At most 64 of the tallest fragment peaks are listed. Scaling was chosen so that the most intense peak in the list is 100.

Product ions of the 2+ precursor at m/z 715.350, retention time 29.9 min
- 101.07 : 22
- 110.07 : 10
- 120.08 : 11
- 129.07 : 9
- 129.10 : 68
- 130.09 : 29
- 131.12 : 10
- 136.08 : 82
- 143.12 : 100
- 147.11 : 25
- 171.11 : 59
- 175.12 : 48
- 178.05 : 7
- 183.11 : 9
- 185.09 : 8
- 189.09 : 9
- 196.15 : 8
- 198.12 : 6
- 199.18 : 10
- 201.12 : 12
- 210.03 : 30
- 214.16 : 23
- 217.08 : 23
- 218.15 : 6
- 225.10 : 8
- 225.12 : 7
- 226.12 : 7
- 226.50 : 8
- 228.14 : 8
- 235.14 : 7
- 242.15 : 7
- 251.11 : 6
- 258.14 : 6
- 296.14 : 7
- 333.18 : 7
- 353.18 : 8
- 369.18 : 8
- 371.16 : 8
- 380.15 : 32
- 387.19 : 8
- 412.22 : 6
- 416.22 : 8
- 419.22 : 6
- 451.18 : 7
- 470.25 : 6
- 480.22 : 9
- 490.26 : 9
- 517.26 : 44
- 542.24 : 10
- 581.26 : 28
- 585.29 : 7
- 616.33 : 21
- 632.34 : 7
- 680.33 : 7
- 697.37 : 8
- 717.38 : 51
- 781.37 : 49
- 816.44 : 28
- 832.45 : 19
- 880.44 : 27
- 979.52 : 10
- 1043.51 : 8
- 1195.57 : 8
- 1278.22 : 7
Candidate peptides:
1) AVTDYVTVTM(ox)GEK: 0.99
Modifications: oxidation on M10; Monoisotopic mass: 1428.6806 Da; Bonds covered: 9 of 12; Protein: Dynein axonemal heavy chain 10 (DNAH10, Q8IVF4); Location: 3844-3856; Protein's organism: Homo sapiens; Precursor neutral mass: 1428.685 Da; Order not shown by the fragments: A1-V2, T3-D4, G11-E12
Peak labels: {"147.11": "y(1)", "333.18": "y(3)", "480.22": "y(4)", "581.26": "y(5)", "680.33": "y(6)", "781.37": "y(7)", "880.44": "y(8)", "1043.51": "y(9)", "171.11": "b(2)", "387.19": "b(4)", "129.10": "y(1)-18", "130.09": "y(1)-17", "258.14": "y(2)-18", "416.22": "y(4)-64", "517.26": "y(5)-64", "616.33": "y(6)-64", "717.38": "y(7)-64", "816.44": "y(8)-64", "369.18": "b(4)-18", "143.12": "a(2)", "380.15": "internal TDY", "136.08": "Imm-Y"}

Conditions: Species: Homo sapiens. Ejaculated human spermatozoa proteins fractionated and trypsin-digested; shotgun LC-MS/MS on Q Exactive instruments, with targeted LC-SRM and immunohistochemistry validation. The sample: material: ejaculated spermatozoa. Proteins were proteolysed with trypsin. Fragmentation technique: HCD.